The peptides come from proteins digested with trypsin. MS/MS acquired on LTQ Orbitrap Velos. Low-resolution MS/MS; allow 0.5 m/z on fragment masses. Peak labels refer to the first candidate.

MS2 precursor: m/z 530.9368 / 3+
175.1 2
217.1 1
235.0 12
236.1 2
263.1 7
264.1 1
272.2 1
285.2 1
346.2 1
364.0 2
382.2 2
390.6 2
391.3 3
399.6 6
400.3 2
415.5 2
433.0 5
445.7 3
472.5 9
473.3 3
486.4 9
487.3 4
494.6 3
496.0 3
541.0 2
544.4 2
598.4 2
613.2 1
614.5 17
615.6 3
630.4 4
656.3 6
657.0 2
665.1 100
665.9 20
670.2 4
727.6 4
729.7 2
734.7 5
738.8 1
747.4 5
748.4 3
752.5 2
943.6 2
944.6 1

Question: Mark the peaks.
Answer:
a(2): 235.0
b(2): 263.1
y(8)²⁺: 472.5
y(4): 486.4
y(10)²⁺: 614.5
b(5)-H2O: 630.4
y(11)²⁺: 665.1
y(6): 747.4
y(6) 13C: 748.4
y(8): 943.6
y(8) 13C: 944.6

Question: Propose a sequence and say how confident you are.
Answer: DFTFHPVNFPLEK, confident

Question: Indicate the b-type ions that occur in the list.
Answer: b2.

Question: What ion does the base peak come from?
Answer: m/z 665.1 represents y(11)²⁺, namely the last 11 residues (TFHPVNFPLEK), charge 2+.

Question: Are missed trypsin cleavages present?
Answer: The peptide contains none.